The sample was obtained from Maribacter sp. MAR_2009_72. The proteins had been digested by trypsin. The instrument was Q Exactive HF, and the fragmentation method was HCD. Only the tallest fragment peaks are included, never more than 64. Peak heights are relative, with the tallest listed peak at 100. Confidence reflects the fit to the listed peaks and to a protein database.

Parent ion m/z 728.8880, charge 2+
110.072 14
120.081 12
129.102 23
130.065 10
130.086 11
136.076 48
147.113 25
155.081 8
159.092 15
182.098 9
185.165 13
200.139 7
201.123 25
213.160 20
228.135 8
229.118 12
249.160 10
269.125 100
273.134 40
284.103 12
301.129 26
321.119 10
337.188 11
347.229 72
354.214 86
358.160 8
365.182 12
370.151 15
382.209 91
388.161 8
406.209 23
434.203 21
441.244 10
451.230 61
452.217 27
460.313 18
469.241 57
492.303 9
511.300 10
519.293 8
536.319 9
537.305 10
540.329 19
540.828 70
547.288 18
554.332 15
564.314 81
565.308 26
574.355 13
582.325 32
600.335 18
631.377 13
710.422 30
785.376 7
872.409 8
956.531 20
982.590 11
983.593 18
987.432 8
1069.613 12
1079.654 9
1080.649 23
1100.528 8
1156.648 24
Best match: NWSLGFQINHIK
Chance of being right: 0.90
Lower-ranked matches: none close
Elemental formula: C68H101N19O17; Calculated monoisotopic mass: 1455.7623 Da; Backbone bonds with an ion: 5 of 11; Neutral mass: 1455.761 Da; Order not fixed by the main ion series: N1-W2, G5-I8, N9-I11
What each peak is: 273.13 (a2), 301.13 (b2), 147.11 (y1), 1156.65 (y10), 129.10 (y1-H2O), 956.53 (y8), 370.15 (b3-H2O), 159.09 (W immonium), 110.07 (H immonium), 1069.61 (y9), 120.08 (F immonium), 284.10 (b2-NH3), 130.09 (y1-NH3), 511.30 (y4), 388.16 (b3)